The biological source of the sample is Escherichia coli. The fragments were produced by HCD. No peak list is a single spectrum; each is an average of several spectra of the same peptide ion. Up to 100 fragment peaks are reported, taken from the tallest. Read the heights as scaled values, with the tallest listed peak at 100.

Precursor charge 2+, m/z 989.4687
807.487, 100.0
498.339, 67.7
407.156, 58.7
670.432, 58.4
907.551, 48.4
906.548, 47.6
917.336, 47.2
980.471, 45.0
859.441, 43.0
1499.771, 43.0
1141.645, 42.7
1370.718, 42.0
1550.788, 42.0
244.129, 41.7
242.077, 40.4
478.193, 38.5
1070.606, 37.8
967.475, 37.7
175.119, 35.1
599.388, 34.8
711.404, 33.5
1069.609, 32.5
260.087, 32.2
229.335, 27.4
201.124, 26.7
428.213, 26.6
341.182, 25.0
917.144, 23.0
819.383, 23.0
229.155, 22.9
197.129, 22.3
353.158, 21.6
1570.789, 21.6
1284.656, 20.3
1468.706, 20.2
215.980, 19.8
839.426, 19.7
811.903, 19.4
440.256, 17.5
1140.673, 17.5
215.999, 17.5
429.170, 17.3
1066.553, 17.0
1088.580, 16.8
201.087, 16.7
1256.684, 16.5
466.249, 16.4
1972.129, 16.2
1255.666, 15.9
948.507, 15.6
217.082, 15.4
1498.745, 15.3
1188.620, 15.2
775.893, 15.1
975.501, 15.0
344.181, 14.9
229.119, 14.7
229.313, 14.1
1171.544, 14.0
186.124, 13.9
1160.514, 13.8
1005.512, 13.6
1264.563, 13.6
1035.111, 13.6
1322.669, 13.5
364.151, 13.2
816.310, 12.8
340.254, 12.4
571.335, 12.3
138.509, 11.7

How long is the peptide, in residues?
Length: 17 residues.

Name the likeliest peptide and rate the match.
1. SEF[Nitro]AENDAYVHATPLIR, almost certain

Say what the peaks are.
175.12: y1, 217.08: b2, 498.34: y4, 599.39: y5, 670.43: y6, 807.49: y7, 906.55: y8, 907.55: y8 M+1, 980.47: parent-H2O++, 1069.61: y9, 1070.61: y9 M+1, 1140.67: y10, 1255.67: y11, 1256.68: y11 M+1, 1498.75: y13